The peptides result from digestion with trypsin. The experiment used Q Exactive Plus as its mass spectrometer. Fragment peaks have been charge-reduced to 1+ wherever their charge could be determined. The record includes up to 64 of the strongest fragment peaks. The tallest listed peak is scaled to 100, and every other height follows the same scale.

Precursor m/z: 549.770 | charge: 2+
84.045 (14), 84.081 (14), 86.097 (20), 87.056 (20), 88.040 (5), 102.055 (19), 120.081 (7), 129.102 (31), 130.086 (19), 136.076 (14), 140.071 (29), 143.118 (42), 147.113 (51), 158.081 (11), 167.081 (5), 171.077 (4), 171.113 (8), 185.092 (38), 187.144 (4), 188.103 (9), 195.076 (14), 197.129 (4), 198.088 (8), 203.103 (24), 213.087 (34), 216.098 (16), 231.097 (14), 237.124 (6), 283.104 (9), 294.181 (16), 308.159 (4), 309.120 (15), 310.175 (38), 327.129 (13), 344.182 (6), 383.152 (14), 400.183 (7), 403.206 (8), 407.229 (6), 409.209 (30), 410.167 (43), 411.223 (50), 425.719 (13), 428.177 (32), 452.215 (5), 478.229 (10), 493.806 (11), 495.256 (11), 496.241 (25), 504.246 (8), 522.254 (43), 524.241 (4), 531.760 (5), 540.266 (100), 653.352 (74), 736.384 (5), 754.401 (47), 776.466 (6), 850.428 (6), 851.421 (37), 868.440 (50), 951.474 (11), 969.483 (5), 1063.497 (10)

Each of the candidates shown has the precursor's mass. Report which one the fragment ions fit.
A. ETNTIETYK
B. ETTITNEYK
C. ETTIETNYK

A.

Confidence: confident, 99%
Annotated peaks:
m/z 540.266: y4
m/z 653.352: y5
m/z 147.113: y1
m/z 868.440: y7
m/z 411.223: y3
m/z 754.401: y6
m/z 522.254: y4-H2O
m/z 310.175: y2
m/z 851.421: y7-NH3
m/z 213.087: b2-H2O
m/z 428.177: b4-H2O
m/z 129.102: y1-H2O
m/z 203.103: a2
m/z 87.056: imm N
m/z 86.097: imm L/I
m/z 102.055: a1
m/z 130.086: y1-NH3
m/z 216.098: int(TN)
m/z 84.045: imm E-H2O
m/z 84.081: imm K-NH3
m/z 136.076: imm Y
m/z 231.097: b2
m/z 425.719: y7-H2O 2+
m/z 327.129: b3-H2O
m/z 951.474: y8-H2O
m/z 188.103: int(TN-CO)
m/z 198.088: int(TN-H2O)
m/z 850.428: y7-H2O
m/z 344.182: int(TIE)
m/z 736.384: y6-H2O
m/z 969.483: y8